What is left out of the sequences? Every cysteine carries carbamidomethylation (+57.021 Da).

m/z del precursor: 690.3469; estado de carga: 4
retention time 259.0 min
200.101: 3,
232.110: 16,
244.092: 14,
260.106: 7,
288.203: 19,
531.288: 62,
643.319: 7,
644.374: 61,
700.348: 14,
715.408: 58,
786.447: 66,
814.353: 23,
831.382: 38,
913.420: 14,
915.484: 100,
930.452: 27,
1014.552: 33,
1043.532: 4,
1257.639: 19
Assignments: y8 at 915.484, y7 at 786.447, y4 at 531.288, y5 at 644.374, y6 at 715.408, b8 at 831.382, y9 at 1014.552, b9 at 930.452, b8-NH3 at 814.353, y11 at 1257.639, y2 at 288.203, CV-CO internal at 232.110, b7 at 700.348, QD internal at 244.092, b9-NH3 at 913.420, CV internal at 260.106, b6 at 643.319, b10 at 1043.532, AQ internal at 200.101
Best candidate: VLNCGVGMVICVAQDQVEAALNELR [0.99]
Modifications: only the fixed ones; Chemical formula: C115H196N34O38S3; Theoretical neutral mass: 2757.3612 Da; Error: -1.0 ppm; Intensity explained: 100%; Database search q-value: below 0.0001; Observed mass: 2757.358 Da; Order not fixed by the main ion series: V1-V6, C11-Q14, D15-Q16, N22-E23, L24-R25

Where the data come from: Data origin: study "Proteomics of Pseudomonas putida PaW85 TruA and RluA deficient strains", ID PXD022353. The specimen is from Pseudomonas putida KT2440. Cleaved with trypsin. Acquired on LTQ Orbitrap XL.